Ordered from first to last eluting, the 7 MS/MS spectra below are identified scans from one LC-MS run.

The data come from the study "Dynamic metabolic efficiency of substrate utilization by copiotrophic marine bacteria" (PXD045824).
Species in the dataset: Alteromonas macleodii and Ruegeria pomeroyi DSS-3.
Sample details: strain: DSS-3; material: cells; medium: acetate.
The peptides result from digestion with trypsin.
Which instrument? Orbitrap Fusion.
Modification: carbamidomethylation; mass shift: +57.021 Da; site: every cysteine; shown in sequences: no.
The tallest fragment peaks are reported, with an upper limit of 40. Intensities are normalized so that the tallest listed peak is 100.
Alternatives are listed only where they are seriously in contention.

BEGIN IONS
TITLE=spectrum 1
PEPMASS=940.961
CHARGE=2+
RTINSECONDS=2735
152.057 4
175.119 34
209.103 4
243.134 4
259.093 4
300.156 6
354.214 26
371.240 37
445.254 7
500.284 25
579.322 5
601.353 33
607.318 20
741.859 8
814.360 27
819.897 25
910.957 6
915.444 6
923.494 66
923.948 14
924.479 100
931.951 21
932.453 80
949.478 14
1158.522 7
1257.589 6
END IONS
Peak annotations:
y1 +R 175.119
y4 +NGV 445.254
y5 +R 601.353
y8 +ESD 932.453
y13²⁺ 741.859
y15²⁺ +GV 819.897
b2 +IE 243.134
b3 +G 300.156
b6 +VAH 607.318
b9 +VQD 949.478
y10-NH3 1158.522
y11-NH3 1257.589
a6 579.322
prec-H2O²⁺ 931.951
internal-AH 209.103
Match: IEGVAHVQDESDRNGVR (99%)

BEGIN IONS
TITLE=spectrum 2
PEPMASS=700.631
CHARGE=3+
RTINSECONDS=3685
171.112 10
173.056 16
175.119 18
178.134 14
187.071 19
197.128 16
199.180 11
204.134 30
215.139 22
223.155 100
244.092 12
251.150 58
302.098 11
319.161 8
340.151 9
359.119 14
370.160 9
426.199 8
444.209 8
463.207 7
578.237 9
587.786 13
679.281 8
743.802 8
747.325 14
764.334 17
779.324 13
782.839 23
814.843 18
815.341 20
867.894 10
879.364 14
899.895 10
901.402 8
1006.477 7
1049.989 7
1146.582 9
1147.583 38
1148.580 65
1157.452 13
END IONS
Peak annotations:
y2 +GK 204.134
y3 +D 319.161
y12²⁺ 679.281
y13²⁺ +E 743.802
y14²⁺ +A 779.324
y15²⁺ +A 814.843
y17²⁺ +GL 899.895
b2 +DG 173.056
b3 +E 302.098
b4 +G 359.119
y14-CH4SO²⁺ 747.325
y15-CH4SO²⁺ 782.839
y17-CH4SO²⁺ 867.894
y15²⁺ iso1 815.341
Match: DGEGLAAECAQGRDM(ox)GFDGK (90%)

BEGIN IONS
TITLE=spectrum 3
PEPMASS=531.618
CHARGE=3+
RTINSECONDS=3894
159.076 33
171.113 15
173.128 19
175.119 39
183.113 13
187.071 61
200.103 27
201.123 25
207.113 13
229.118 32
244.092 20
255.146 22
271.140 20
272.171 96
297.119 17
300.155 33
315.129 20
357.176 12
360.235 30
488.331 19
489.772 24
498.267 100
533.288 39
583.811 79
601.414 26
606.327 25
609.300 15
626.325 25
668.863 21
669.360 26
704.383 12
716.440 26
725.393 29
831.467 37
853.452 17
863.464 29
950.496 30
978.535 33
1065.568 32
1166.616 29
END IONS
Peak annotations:
y1 +R 175.119
y2 +P 272.171
y4 +PE 498.267
y5 +Q 626.325
y6 +V 725.393
y7 +Q 853.452
b2 +LD 229.118
b3 +A 300.155
b7 669.360
y2-NH3 255.146
y5-NH3 609.300
b10-NH3 950.496
a2 201.123
internal-AV 171.113
internal-AQ 200.103
internal-AQA 271.140
internal-DAVA 357.176
Match: LDAVAQAAQVQPEPR (99%)
Probably co-isolated: ADAGITSFDDLKGKR [z=3] - b2 187.071, b4 315.129, y3 360.235, y4 488.331, y5 601.414, y6 716.440, y7 831.467, y8 978.535, y9 1065.568, y10 1166.616

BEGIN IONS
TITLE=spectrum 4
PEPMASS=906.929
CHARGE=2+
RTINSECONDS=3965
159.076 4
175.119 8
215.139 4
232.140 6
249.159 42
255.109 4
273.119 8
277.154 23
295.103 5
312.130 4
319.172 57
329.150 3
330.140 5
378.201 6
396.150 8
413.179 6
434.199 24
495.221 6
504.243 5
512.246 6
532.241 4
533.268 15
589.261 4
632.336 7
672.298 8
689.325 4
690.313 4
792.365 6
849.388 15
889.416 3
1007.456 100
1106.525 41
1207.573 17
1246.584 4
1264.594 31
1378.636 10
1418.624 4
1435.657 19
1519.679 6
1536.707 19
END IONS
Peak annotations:
y1 +R 175.119
y2 +G 232.140
y3 +S 319.172
y4 +D 434.199
y5 +V 533.268
y6 +V 632.336
y7 +C 792.365
y8 +G 849.388
y10 +TG 1007.456
y11 +V 1106.525
y12 +T 1207.573
y13 +G 1264.594
y14 +N 1378.636
y15 +G 1435.657
y16 +T 1536.707
b2 +YL 277.154
b3 +T 378.201
y13-H2O 1246.584
y15-NH3 1418.624
y16-NH3 1519.679
b5-NH3 532.241
b6-NH3 589.261
b7-H2O 689.325
b7-NH3 690.313
a2 249.159
internal-TG 159.076
internal-LT 215.139
internal-TGN-H2O 255.109
internal-TGN 273.119
internal-TGNG 330.140
Match: YLTGNGTVTGGCVVDSGR (99%)

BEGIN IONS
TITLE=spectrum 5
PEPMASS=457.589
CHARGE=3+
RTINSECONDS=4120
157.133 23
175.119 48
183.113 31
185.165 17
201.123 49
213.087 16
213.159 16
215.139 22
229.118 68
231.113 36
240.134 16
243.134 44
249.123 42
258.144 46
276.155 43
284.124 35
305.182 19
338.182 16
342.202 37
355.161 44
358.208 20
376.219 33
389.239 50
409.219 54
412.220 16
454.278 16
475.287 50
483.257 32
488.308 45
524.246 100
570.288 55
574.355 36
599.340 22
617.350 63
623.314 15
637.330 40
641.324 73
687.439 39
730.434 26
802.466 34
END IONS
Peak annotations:
y2 +EK 276.155
y3 +L 389.239
y4 +V 488.308
y5 +E 617.350
y6 +I 730.434
b6 570.288
b7 +A 641.324
y2-H2O 258.144
y5-H2O 599.340
b7-H2O 623.314
internal-PDA 284.124
internal-PDAA 355.161
internal-AKPD 412.220
Match: SAKPDAAIEVLEK (99%)
Probably co-isolated: LDLVVAGTK [z=2] - b2 229.118, y3 305.182, b3 342.202, y4 376.219, y5 475.287, y6 574.355, y7 687.439, y8 802.466

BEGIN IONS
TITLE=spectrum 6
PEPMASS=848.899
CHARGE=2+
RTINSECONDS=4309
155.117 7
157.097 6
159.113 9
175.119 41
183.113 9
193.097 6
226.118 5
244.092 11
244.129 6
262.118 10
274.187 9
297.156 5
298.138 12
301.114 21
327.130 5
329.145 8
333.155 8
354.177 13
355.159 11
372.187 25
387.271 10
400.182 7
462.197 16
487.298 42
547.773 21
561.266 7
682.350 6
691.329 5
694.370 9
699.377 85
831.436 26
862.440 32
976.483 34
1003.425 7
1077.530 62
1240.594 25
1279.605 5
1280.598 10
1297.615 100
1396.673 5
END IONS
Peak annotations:
y1 +R 175.119
y5 694.370
y8²⁺ +ERD 547.773
y10 +AD 1280.598
y11²⁺ +T 691.329
b9 1003.425
b3-H2O 298.138
a2 159.113
Match: SVETADERDQLMFR (90%)

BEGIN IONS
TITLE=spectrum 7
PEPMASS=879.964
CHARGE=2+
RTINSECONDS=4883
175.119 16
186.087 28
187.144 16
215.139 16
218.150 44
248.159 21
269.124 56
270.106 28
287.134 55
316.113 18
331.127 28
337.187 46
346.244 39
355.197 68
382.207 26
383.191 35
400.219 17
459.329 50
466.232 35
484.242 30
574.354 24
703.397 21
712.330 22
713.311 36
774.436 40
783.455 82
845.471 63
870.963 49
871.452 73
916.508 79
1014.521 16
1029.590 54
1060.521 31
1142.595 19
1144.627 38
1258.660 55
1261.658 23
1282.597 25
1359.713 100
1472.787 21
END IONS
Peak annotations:
y2 +AK 218.150
y3 +K 346.244
y4 +L 459.329
y5 +D 574.354
y6 +E 703.397
y7 +A 774.436
y8 +A 845.471
y9 +A 916.508
y10 +L 1029.590
y11 +D 1144.627
y12 +N 1258.660
y13 +T 1359.713
y14 +I 1472.787
b2 +QG 186.087
b3 +T 287.134
b4 +I 400.219
b3-H2O 269.124
b3-NH3 270.106
b4-H2O 382.207
b4-NH3 383.191
b5-NH3 484.242
b7-H2O 712.330
b7-NH3 713.311
b13-H2O 1282.597
prec-H2O²⁺ 870.963
prec-NH3²⁺ 871.452
internal-TI-CO 187.144
internal-TI 215.139
internal-AED 316.113
internal-TND 331.127
Match: QGTITNDLAAAEDLKAK (99%)